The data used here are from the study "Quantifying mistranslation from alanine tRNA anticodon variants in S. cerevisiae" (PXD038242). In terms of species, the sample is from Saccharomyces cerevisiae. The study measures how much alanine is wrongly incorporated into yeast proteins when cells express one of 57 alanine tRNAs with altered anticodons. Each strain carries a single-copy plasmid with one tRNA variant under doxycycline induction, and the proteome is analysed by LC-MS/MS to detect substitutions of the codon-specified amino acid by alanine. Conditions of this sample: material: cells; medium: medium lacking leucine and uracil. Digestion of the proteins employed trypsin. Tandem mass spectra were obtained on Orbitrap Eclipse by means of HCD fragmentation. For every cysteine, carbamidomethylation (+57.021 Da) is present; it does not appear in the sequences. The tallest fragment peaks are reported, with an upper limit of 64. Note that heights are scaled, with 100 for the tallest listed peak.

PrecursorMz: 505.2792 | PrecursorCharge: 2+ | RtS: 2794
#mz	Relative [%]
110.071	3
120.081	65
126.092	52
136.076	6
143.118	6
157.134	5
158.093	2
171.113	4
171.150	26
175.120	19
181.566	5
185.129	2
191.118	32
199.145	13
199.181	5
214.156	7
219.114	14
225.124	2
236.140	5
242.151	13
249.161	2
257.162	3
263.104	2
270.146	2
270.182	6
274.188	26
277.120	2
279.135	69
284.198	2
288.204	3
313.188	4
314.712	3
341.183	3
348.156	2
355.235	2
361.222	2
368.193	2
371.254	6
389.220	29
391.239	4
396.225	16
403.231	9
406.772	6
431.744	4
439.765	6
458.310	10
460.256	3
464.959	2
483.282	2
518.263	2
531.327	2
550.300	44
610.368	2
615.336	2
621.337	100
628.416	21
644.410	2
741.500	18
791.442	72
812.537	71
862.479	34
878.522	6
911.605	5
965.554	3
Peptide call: FAK[Acetyl]AFEVR
Confidence: 99%
Monoisotopic mass: 1008.5393 Da
Bond coverage: 7 of 7
From protein: S-adenosyl-L-methionine-dependent tRNA 4-demethylwyosine synthase (TYW1, Q08960)
Protein's organism: Saccharomyces cerevisiae
Order not shown by the fragments: none
Fragment matches: y1+ = 175.12 | y2+ = 274.19 | y3+ = 403.23 | y4+ = 550.30 | y5+ = 621.34 | y6+ = 791.44 | y6++ = 396.23 | y7+ = 862.48 | y7++ = 431.74 | b2+ = 219.11 | b3+ = 389.22 | b4+ = 460.26 | y1-NH3+ = 158.09 | y2-NH3+ = 257.16 | a2+ = 191.12 | a3+ = 361.22 | internal AK[Acetyl]-CO = 214.16 | internal AK[Acetyl] = 242.15 | internal FE = 277.12 | internal AK[Acetyl]A = 313.19 | internal AFE = 348.16 | internal K[Acetyl]AFE = 518.26 | F immonium = 120.08 | K(ac)-NH3 immonium = 126.09 | K(ac) immonium = 143.12